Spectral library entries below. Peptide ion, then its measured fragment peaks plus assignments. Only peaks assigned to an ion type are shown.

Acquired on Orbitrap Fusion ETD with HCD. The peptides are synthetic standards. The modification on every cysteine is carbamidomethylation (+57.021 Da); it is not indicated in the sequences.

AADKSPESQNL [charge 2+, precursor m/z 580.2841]
(115.087 75) (a_2)
(132.102 24) (y_1)
(143.082 80) (b_2)
(229.119 54) (y_2-NH3)
(244.130 25) (internal DK)
(246.145 84) (y_2)
(258.108 25) (b_3)
(386.204 37) (b_4)
(473.235 57) (b_5)
(514.740 27) (b_10²⁺)
(687.331 32) (y_6)
(699.333 100) (b_7)
(786.360 47) (b_8)
(902.461 35) (y_8)
(914.422 76) (b_9)
(915.410 27) (b_9 13C)
(1017.489 43) (y_9)
(1028.463 25) (b_10)
Certainty: near certain, 99%

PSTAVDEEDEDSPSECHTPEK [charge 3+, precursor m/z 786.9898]
(147.112 21) (y_1)
(157.097 38) (a_2)
(185.092 48) (b_2)
(245.075 24) (internal DE)
(268.128 32) (b_3-H2O)
(286.138 28) (b_3)
(339.164 24) (b_4-H2O)
(357.176 57) (b_4)
(373.208 87) (y_3)
(428.248 10) (a_5)
(456.247 53) (b_5)
(474.253 28) (y_4)
(489.143 21) (internal DEED)
(542.741 78) (y_9²⁺)
(571.271 25) (b_6)
(586.256 50) (y_10²⁺)
(708.294 16) (y_12²⁺)
(765.800 21) (y_13²⁺)
(771.345 19) (y_6)
(780.993 29) (precursor-H2O³⁺)
(830.327 21) (y_14²⁺)
(885.839 19) (y_15-H2O²⁺)
(894.837 20) (y_15²⁺)
(943.357 31) (b_17²⁺)
(952.364 76) (y_16²⁺)
(987.414 23) (y_8)
(1001.894 54) (y_17²⁺)
(1037.418 47) (y_18²⁺)
(1084.471 100) (y_9)
(1087.938 52) (y_19²⁺)
(1131.460 60) (y_20²⁺)
(1171.500 33) (y_10)
(1188.444 26) (b_11)
(1286.529 25) (y_11)
Certainty: near certain, 99%

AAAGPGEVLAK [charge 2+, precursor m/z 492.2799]
(102.054 6) (imm(E))
(115.087 42) (a_2)
(127.086 6) (internal GP-CO)
(129.066 7) (internal AG)
(129.103 19) (y_1-H2O)
(130.087 7) (y_1-NH3)
(143.082 67) (b_2)
(147.113 15) (y_1)
(155.081 10) (internal GP)
(200.103 11) (internal AAG)
(214.119 17) (b_3)
(218.149 6) (y_2)
(226.118 5) (internal AGP)
(243.144 7) (a_4)
(271.141 12) (b_4)
(284.124 5) (internal PGE)
(331.235 9) (y_3)
(357.213 100) (y_7²⁺)
(383.193 5) (internal PGEV)
(385.724 31) (y_8²⁺)
(421.241 7) (y_9²⁺)
(425.218 11) (b_6)
(430.303 7) (y_4)
(483.272 5) (precursor-H2O²⁺)
(567.311 6) (internal PGEVLA)
(616.367 17) (y_6)
(713.418 57) (y_7)
(770.441 64) (y_8)
(841.478 56) (y_9)
Certainty: near certain, 99%